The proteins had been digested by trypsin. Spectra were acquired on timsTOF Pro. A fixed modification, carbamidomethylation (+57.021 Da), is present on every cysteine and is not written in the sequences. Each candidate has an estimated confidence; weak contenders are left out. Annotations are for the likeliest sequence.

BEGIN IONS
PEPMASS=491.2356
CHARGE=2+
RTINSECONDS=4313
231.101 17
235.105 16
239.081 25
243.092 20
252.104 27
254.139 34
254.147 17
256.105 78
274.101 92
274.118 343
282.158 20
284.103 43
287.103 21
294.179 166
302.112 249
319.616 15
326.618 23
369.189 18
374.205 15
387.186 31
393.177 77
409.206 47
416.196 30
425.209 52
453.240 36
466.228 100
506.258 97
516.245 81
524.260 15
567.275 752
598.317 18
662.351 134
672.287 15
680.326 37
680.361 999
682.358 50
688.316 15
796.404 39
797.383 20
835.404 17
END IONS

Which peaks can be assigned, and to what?
294.18 [y2 +FK] | 409.21 [y3 +D] | 466.23 [y4 +G] | 567.28 [y5 +T] | 680.36 [y6 +L] | 302.11 [b2 +DW] | 516.25 [b4 +LT] | 662.35 [y6-H2O] | 425.21 [y7-NH3(2+)] | 284.10 [b2-H2O] | 274.12 [a2] | 274.10 [internal TGD] | 387.19 [internal LTGD]

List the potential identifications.
DWLTGDFK 99%

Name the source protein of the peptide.
TonB-linked outer membrane protein, SusC/RagA family (SAMN05444388_102376, A0A1M5J463), residues 389 to 396; the same sequence is also encoded elsewhere (other genes: 1).

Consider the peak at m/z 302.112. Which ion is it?
For m/z 302.112, the assignment is b2: the first 2 residues (DW), charge 1+.